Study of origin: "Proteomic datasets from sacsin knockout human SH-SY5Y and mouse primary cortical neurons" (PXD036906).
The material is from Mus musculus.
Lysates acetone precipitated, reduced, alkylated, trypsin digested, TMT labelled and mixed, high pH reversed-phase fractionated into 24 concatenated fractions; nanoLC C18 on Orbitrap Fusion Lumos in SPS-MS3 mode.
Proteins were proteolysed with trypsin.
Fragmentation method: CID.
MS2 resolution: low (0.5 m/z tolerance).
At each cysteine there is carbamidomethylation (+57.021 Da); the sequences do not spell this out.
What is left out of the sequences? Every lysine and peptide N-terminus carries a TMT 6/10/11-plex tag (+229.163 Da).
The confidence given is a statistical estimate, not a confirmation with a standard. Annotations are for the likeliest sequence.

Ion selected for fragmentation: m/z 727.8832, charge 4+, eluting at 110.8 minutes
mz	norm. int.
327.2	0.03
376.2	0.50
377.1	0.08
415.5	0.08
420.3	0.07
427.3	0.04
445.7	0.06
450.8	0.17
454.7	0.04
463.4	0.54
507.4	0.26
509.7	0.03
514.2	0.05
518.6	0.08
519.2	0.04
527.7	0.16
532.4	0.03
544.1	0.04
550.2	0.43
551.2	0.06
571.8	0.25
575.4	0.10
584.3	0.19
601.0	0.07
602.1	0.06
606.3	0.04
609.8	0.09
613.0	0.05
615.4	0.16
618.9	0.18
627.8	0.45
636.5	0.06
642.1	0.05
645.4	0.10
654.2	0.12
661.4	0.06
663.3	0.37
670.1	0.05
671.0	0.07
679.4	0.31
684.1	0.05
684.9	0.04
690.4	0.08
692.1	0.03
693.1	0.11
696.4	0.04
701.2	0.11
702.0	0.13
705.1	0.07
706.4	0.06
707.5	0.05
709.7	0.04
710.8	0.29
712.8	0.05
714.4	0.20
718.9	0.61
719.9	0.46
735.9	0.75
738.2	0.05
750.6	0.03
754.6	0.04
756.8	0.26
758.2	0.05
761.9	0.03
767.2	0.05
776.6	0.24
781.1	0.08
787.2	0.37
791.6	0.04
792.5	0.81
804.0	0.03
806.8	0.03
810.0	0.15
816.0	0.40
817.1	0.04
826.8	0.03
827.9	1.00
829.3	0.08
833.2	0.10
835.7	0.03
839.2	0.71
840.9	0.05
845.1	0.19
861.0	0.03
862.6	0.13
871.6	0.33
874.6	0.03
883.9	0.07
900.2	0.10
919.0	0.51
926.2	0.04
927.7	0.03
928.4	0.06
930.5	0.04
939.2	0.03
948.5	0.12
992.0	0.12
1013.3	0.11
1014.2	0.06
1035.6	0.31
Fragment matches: 376.2 [y1 +K], 463.4 [y2 +S], 550.2 [y3 +S], 679.4 [y4 +E], 839.2 [y5 +C], 527.7 [y7++ +QS], 627.8 [y9++ +SL], 663.3 [y10++ +A], 776.6 [y12++ +IL], 948.5 [y15++ +ESQ], 701.2 [b4], 829.3 [b5 +Q], 735.9 [b11++], 792.5 [b12++ +L], 827.9 [b13++ +A], 871.6 [b14++ +S], 992.0 [b16++ +LQ], 1035.6 [b17++ +S], 862.6 [b14-H2O++], 919.0 [b15-H2O++], 584.3 [b3-H2O or y8++], 377.1 [y1 iso1], 551.2 [y3 iso1]
Possible sequences:
  DAWVQAIESQILASLQSCESSK, probability 99%
Mass error: -0.6 ppm; Explained intensity: 52%; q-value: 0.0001; Protein match: Arf-GAP with GTPase, ANK repeat and PH domain-containing protein 1 (Agap1, Q8BXK8); Observed mass: 2907.504 Da